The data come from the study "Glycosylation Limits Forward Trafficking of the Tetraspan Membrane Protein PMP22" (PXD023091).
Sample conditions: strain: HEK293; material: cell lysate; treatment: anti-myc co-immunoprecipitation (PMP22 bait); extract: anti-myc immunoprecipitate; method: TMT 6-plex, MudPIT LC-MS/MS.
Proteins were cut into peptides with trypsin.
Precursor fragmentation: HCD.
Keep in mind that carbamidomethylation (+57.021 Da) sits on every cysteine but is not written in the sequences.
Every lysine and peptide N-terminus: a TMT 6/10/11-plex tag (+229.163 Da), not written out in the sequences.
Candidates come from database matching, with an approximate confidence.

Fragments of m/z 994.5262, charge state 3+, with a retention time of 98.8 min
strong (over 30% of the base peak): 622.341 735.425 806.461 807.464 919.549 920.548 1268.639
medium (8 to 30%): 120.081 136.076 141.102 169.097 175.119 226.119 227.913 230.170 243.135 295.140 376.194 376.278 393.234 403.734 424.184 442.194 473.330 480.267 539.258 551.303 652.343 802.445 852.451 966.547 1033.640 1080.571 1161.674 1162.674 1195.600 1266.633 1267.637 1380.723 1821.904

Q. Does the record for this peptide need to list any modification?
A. The answer is no.

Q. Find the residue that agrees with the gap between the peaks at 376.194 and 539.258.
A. Taking the difference yields 163.064, in agreement with tyrosine (Y), residue mass 163.063.

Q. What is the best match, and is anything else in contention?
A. YSAAIALLEPAGSEIADDLSILYSNR (99%)

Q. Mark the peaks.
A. 136.076 Imm-Y, 141.102 PA-CO internal, 169.097 PA internal, 175.119 y1+, 226.119 PAG internal, 230.170 intact tag, 243.135 LE internal, 376.194 y3+, 393.234 b1+, 442.194 PAGSE internal, 480.267 b2+, 539.258 y4+, 551.303 b3+, 622.341 b4+, 652.343 y5+, 735.425 b5+, 806.461 b6+, 807.464 b6+ 13C, 852.451 y7+, 919.549 b7+, 1080.571 y9+, 1161.674 b9+, 1162.674 b9+ 13C, 1195.600 y10+, 1266.633 y11+

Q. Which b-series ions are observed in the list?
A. b1, b2, b3, b4, b5, b6, b7 and b9.

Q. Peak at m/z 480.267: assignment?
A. Identity of m/z 480.267: b2+ - the first 2 residues (YS), charge 1+.

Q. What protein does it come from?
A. Sperm-associated antigen 1 (SPAG1, Q07617), residues 468 to 493.

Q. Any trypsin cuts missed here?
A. No missed sites.